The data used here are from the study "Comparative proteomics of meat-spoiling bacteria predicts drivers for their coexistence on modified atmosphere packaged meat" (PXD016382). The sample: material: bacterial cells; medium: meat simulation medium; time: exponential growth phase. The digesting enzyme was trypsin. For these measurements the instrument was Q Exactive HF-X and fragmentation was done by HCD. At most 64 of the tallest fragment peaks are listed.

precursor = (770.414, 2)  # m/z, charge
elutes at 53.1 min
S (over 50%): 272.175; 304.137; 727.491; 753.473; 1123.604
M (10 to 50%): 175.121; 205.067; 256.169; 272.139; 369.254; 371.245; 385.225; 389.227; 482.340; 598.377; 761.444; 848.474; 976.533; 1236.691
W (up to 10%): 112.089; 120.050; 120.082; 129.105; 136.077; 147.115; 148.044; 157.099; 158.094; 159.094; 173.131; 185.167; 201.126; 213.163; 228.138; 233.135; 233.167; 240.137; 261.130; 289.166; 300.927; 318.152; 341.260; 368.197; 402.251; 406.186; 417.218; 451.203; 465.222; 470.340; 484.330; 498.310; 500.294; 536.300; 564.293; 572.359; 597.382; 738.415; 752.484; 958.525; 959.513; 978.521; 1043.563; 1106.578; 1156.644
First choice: VGM(ox)IFQSYNLVPR
Reliability: 0.99
Runners-up: none in contention
Modifications: oxidation on M3; Neutral mass: 1538.813 Da
Identified fragments:
imm(R-NH3): 112.089
imm(F): 120.082
a2: 129.105
imm(Y): 136.077
b2: 157.099
y1-NH3: 158.094
y1: 175.121
internal LV-CO: 185.167
internal GM(ox): 205.067
internal LV: 213.163
internal NL: 228.138
internal M(ox)I-CO: 233.135
b3-CH4SO: 240.137
internal M(ox)I: 261.130
y2: 272.175
b3: 304.137
internal GM(ox)I: 318.152
y3: 371.245
a4: 389.227
b4: 417.218
internal GM(ox)IF: 465.222
y4: 484.330
b5-CH4SO: 500.294
a5: 536.300
b5: 564.293
y5: 598.377
p-CH4SO 2+: 738.415
y6: 761.444
y7: 848.474
y8-H2O: 958.525
y8-NH3: 959.513
y8: 976.533
y9-NH3: 1106.578
y9: 1123.604
y10: 1236.691